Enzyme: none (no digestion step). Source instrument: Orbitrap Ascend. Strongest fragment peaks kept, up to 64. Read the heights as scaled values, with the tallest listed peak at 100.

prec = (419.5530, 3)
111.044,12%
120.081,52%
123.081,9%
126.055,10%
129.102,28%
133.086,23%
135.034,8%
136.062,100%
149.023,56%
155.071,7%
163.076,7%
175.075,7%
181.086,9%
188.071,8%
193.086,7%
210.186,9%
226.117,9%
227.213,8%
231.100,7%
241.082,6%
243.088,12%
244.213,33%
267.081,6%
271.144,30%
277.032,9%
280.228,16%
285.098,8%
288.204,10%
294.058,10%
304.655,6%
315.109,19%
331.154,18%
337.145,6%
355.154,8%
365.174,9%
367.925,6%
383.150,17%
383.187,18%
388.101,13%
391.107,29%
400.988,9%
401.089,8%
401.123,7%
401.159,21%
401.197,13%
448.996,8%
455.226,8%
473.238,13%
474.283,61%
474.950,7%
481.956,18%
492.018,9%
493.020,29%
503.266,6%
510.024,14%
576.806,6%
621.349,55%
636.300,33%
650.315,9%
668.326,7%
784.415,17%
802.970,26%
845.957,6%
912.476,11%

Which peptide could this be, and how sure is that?
SEKQYFLRW
Reliability: high
Competing matches: none close

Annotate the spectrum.
mz,ion
474.283,y3 +LRW
621.349,y4 +F
784.415,y5 +Y
912.476,y6 +Q
473.238,b4
636.300,b5 +Y
455.226,b4-H2O
383.187,b6-H2O(2+)
120.081,immonium F

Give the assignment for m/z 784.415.
The signal at m/z 784.415 corresponds to y5, namely the last 5 residues (YFLRW), charge 1+.

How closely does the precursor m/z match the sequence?
m/z (calc) = 419.5523; error = +1.8 ppm.

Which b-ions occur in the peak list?
b4 and b5.